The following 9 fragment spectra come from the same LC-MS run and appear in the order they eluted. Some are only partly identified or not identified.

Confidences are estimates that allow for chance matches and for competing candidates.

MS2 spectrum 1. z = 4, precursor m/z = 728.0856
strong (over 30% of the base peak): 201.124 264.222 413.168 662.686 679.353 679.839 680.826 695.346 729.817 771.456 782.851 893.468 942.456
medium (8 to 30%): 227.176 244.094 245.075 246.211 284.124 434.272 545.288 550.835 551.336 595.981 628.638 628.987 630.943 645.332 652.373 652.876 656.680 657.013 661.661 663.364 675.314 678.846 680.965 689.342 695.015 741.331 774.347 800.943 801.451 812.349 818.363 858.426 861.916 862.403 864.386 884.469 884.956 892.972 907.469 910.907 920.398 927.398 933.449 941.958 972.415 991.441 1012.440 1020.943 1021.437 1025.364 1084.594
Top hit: LLK[Label:2H(4)]PGEEPSEYT[Phospho]DEEDTK[Label:2H(4)]DHNK[Label:2H(4)]QD
Match confidence: 0.50
Runners-up: LLK[Label:2H(4)]PGEEPSEYTDEEDT[Phospho]K[Label:2H(4)]DHNK[Label:2H(4)]QD (prob. 0.20)
These differ only in where the modification sits.
Peak identities (first sequence): 645.33 [y5], 741.33 [y12++], 227.18 [b2], 771.46 [b7], 1084.59 [b10], 244.09 [y2-H2O], 245.08 [y2-NH3], 675.31 [y11-NH3++], 782.85 [y13-H3PO4++], 864.39 [y14-H3PO4++], 972.42 [y16-H3PO4++], 1020.94 [y17-H3PO4++], 1021.44 [y17-H3PO4++ 13C]

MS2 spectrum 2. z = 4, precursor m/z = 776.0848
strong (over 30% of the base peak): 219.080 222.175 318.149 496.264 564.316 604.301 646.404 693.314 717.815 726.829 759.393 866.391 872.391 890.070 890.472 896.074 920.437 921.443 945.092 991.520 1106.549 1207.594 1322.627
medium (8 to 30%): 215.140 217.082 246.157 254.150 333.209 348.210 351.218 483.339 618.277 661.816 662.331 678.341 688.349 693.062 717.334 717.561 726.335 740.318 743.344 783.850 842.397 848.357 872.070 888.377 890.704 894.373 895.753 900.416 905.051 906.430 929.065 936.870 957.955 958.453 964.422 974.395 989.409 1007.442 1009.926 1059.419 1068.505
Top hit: GLM[Oxidation]AGGR[Label:13C(6)]PEGQYS[Phospho]EDEDTDTDEYK[Label:2H(4)]EAK[Label:2H(4)]
Match confidence: 0.90
Runners-up: GLM[Oxidation]AGGR[Label:13C(6)]PEGQY[Phospho]SEDEDTDTDEYK[Label:2H(4)]EAK[Label:2H(4)] (prob. 0.05)
These differ only in where the modification sits.
Mods: oxidation on M3, a heavy SILAC label on R7, phosphorylation on S13, a SILAC label on K24 and a SILAC label on K27 | Share of listed intensity explained: 39% | Cleavages seen: 13 of 26
Peak identities (first sequence): 222.18 [y2], 351.22 [y3], 483.34 [y4], 646.40 [y5], 890.47 [y7], 991.52 [y8], 496.26 [y8++], 1106.55 [y9], 1207.59 [y10], 604.30 [y10++], 1322.63 [y11], 661.82 [y11++], 726.34 [y12++], 783.85 [y13++], 905.05 [y23+++], 318.15 [b3], 333.21 [y3-H2O], 717.33 [y12-H2O++], 964.42 [y16-H3PO4++], 254.15 [b3-CH4SO], 348.21 [int AGGR[Label:13C(6)]]

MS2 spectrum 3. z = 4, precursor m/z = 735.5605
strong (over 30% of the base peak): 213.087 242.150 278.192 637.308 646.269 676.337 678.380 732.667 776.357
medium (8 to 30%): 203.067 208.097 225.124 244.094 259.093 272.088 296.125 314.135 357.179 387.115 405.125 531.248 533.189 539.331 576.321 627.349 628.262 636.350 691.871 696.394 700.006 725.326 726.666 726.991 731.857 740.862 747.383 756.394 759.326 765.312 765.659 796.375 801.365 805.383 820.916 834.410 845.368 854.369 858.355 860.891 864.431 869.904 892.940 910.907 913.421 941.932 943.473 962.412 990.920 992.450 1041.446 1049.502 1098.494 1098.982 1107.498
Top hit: LQDSSDPDTGSEEEGSSR[Label:13C(6)]LS[Phospho]PPHS[Phospho]PR[Label:13C(6)]
Match confidence: 0.85
Runners-up: LQDSSDPDTGSEEEGSS[Phospho]R[Label:13C(6)]LSPPHS[Phospho]PR[Label:13C(6)] (prob. 0.05); LQDSSDPDTGSEEEGS[Phospho]SR[Label:13C(6)]LSPPHS[Phospho]PR[Label:13C(6)] (prob. 0.05)
These differ only in where the modification sits.
Mods: a heavy SILAC label on R18, phosphorylation on S20, phosphorylation on S24 and a heavy SILAC label on R26 | Share of listed intensity explained: 60% | Cleavages seen: 11 of 25
Peak identities (first sequence): 278.19 [y2], 776.36 [y6], 725.33 [y12++], 854.37 [y14++], 962.41 [y16++], 990.92 [y17++], 1041.45 [y18++], 242.15 [b2], 357.18 [b3], 531.25 [b5], 646.27 [b6], 858.36 [b8], 678.38 [y6-H3PO4], 759.33 [y6-NH3], 845.37 [y7-H3PO4], 676.34 [y12-H3PO4++], 740.86 [y13-H3PO4++], 805.38 [y14-H3PO4++], 869.90 [y15-H3PO4++], 913.42 [y16-H3PO4++], 941.93 [y17-H3PO4++], 992.45 [y18-H3PO4++], 1098.49 [y20-H3PO4++], 225.12 [b2-NH3], 628.26 [b6-H2O], 203.07 [int DS], 213.09 [int DP], 244.09 [int QD], 259.09 [int EE], 296.13 [int PDT-H2O], 314.14 [int PDT], 405.13 [int DSSD]

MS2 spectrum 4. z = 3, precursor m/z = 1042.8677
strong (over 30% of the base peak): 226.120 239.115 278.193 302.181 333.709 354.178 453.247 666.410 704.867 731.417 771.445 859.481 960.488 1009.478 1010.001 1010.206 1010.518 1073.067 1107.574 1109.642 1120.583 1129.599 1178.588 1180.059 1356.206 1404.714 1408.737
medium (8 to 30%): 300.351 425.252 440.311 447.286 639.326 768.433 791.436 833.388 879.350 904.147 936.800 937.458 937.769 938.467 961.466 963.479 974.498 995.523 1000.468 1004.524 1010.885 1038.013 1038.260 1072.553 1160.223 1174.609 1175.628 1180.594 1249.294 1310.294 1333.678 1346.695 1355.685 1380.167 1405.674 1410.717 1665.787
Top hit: K[Label:2H(4)]WPQGAVPQLPPSAPATSEMTTT[Phospho]PER[Label:13C(6)]PR[Label:13C(6)]
Match confidence: 0.55
Runners-up: K[Label:2H(4)]WPQGAVPQLPPSAPATS[Phospho]EMTTTPER[Label:13C(6)]PR[Label:13C(6)] (prob. 0.15); K[Label:2H(4)]WPQGAVPQLPPSAPATSEMT[Phospho]TTPER[Label:13C(6)]PR[Label:13C(6)] (prob. 0.05); K[Label:2H(4)]WPQGAVPQLPPSAPAT[Phospho]SEMTTTPER[Label:13C(6)]PR[Label:13C(6)] (prob. 0.05)
These differ only in where the modification sits.
Peak identities (first sequence): 278.19 [y2], 440.31 [y3], 666.41 [y5], 333.71 [y5++], 1665.79 [y14], 833.39 [y14++], 1009.48 [y18++], 1178.59 [y21++], 1404.71 [y26++], 936.80 [y26+++], 771.45 [b7], 1109.64 [b10], 731.42 [b14++], 960.49 [y18-H3PO4++], 1000.47 [y18-H2O++], 1129.60 [y21-H3PO4++], 302.18 [b2-NH3], 1010.21 [p-H3PO4+++], 226.12 [int PQ], 354.18 [int PQGA], 453.25 [int PQGAV]

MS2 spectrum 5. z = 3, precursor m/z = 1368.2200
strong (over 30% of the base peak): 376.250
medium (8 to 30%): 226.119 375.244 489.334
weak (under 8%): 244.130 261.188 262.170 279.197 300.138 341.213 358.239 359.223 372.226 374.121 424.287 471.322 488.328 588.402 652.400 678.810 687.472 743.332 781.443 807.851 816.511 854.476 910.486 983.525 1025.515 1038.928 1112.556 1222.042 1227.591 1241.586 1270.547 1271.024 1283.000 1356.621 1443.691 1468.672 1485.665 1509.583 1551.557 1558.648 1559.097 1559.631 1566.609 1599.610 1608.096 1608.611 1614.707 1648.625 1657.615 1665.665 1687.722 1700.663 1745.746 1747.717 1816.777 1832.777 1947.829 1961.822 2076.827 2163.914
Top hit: MAPPPK[Label:2H(4)]EVEEDSEDEEMSEDEEDDS[Phospho]S[Phospho]GEEVVIPQK[Label:2H(4)]
Match confidence: 0.65
Runners-up: MAPPPK[Label:2H(4)]EVEEDSEDEEMS[Phospho]EDEEDDSS[Phospho]GEEVVIPQK[Label:2H(4)] (prob. 0.10); MAPPPK[Label:2H(4)]EVEEDSEDEEMS[Phospho]EDEEDDS[Phospho]SGEEVVIPQK[Label:2H(4)] (prob. 0.10)
These differ only in where the modification sits.
Peak identities (first sequence): 279.20 [y2], 376.25 [y3], 489.33 [y4], 588.40 [y5], 687.47 [y6], 816.51 [y7], 1566.61 [y13], 300.14 [b3], 854.48 [b8], 983.53 [b9], 1112.56 [b10], 1227.59 [b11], 1687.72 [b15], 1816.78 [b16], 1947.83 [b17], 2163.91 [b19], 261.19 [y2-H2O], 262.17 [y2-NH3], 358.24 [y3-H2O], 359.22 [y3-NH3], 471.32 [y4-H2O], 1468.67 [y13-H3PO4], 1551.56 [y26-H2O++], 226.12 [int PQ], 374.12 [int EED], 424.29 [int PPPK[Label:2H(4)]], 652.40 [int PPPK[Label:2H(4)]EV]

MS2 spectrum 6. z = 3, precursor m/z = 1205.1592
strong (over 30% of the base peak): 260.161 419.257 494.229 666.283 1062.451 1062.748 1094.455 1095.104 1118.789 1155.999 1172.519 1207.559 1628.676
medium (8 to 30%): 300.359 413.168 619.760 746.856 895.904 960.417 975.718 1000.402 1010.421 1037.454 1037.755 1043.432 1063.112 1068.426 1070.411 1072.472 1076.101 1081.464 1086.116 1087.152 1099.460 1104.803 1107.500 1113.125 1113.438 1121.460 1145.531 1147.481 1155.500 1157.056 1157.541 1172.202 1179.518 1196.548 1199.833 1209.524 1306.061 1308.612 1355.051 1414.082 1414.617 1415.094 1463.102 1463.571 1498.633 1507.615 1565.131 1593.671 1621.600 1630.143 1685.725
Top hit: TR[Label:13C(6)]DDGDEEGLLTHS[Phospho]EEELEHSQDTDADDGALQ
Match confidence: 0.50
Runners-up: TR[Label:13C(6)]DDGDEEGLLTHSEEELEHS[Phospho]QDTDADDGALQ (prob. 0.35)
These differ only in where the modification sits.
Peak identities (first sequence): 260.16 [y2], 494.23 [b4], 666.28 [b6], 1094.46 [b10], 1207.56 [b11], 1308.61 [b12], 1000.40 [b17++], 1121.46 [b19++], 1355.05 [b23++], 1463.10 [b25++], 1498.63 [b26++], 1072.47 [b19-H3PO4++], 1306.06 [b23-H3PO4++], 1414.08 [b25-H3PO4++], 1628.68 [b30-H3PO4++], 1172.52 [p-H3PO4+++]

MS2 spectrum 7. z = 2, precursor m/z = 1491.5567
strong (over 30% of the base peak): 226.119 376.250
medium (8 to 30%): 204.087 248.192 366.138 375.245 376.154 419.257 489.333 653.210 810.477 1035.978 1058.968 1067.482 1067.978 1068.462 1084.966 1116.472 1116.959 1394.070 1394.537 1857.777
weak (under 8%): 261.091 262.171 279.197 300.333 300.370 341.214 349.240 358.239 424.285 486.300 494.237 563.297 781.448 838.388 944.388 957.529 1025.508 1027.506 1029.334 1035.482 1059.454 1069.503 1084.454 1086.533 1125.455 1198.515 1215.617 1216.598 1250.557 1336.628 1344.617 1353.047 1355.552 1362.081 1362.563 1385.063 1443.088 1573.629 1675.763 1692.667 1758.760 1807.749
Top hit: DGDSYDPYDFS[Phospho]DT[Phospho]EEEM[Oxidation]PQVHTPK[Label:2H(4)]
Match confidence: 0.45
Runners-up: DGDSYDPY[Phospho]DFS[Phospho]DTEEEM[Oxidation]PQVHTPK[Label:2H(4)] (prob. 0.25); DGDSYDPY[Phospho]DFSDT[Phospho]EEEM[Oxidation]PQVHTPK[Label:2H(4)] (prob. 0.15)
These differ only in where the modification sits.
Peak identities (first sequence): 248.19 [y2], 349.24 [y3], 486.30 [y4], 810.48 [y7], 957.53 [y8], 1215.62 [y10], 1344.62 [y11], 653.21 [b6], 1116.47 [y18-H3PO4++], 1385.06 [y23-H3PO4++]

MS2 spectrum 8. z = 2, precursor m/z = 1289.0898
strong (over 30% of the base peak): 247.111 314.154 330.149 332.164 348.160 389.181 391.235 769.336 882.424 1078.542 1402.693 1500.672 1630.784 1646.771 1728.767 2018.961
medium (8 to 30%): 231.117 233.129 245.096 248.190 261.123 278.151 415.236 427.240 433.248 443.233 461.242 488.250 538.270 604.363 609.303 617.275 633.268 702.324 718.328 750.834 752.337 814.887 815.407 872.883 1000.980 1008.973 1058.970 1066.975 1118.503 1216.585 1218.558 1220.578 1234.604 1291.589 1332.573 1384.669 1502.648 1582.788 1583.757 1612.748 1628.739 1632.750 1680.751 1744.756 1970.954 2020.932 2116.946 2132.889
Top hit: VM[Oxidation]TIPYQPMPASS[Phospho]PVIC[Carbamidomethyl]AGGQDR[Label:13C(6)]
Match confidence: 0.85
Runners-up: VM[Oxidation]TIPYQPMPAS[Phospho]SPVIC[Carbamidomethyl]AGGQDR[Label:13C(6)] (prob. 0.15)
These differ only in where the modification sits.
Mods: oxidation on M2, phosphorylation on S13, carbamidomethylation on C17 and a heavy SILAC label on R23 | Share of listed intensity explained: 57% | Cleavages seen: 11 of 22
Peak identities (first sequence): 538.27 [y5], 609.30 [y6], 769.34 [y7], 882.42 [y8], 1078.54 [y10], 1332.57 [y12], 1500.67 [y14], 750.83 [y14++], 1728.77 [y16], 2116.95 [y19], 1058.97 [y19++], 247.11 [b2], 348.16 [b3], 461.24 [b4], 1234.60 [y12-H3PO4], 1402.69 [y14-H3PO4], 1630.78 [y16-H3PO4], 2018.96 [y19-H3PO4], 330.15 [b3-H2O], 443.23 [b4-H2O], 433.25 [a4], 233.13 [int PY-CO], 261.12 [int PY], 389.18 [int PYQ], 617.28 [int PYQPM]

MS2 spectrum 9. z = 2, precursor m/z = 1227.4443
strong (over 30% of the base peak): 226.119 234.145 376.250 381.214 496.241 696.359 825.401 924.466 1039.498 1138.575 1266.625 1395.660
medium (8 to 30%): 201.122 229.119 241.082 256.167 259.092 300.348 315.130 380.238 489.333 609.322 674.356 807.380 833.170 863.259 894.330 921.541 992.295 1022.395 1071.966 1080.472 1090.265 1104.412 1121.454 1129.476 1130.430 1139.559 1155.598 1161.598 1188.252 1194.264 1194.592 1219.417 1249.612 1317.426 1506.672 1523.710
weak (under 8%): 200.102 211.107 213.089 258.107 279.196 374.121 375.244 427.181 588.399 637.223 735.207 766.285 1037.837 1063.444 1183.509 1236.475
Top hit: GQES[Phospho]S[Phospho]S[Phospho]DQEQVDVESIDFSK
Match confidence: 0.98
Mods: phosphorylation on S4, phosphorylation on S5 and phosphorylation on S6 | Share of listed intensity explained: 49% | Cleavages seen: 13 of 19
Peak identities: 234.15 [y2], 381.21 [y3], 496.24 [y4], 609.32 [y5], 696.36 [y6], 825.40 [y7], 924.47 [y8], 1039.50 [y9], 1138.58 [y10], 1266.63 [y11], 1395.66 [y12], 1523.71 [y13], 315.13 [b3], 1188.25 [b9], 833.17 [b7-H3PO4], 201.12 [int SI], 211.11 [int VE-H2O], 229.12 [int VE], 258.11 [int QE]

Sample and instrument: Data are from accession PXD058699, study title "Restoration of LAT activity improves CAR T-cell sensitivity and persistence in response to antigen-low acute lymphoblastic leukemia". Derived from Homo sapiens. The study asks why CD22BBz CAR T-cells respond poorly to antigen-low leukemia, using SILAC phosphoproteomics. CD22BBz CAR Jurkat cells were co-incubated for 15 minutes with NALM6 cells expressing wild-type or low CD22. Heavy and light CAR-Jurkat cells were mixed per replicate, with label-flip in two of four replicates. Sample conditions: strain: Jurkat (CD22BBz CAR clone) co-incubated with NALM6; material: cells; time: 15 min co-incubation; extract: phosphopeptides (TiO2 and Fe-NTA enrichment); fraction: high pH fraction 6. Digestion enzyme: trypsin. Spectra were recorded on Q Exactive HF-X using HCD fragmentation.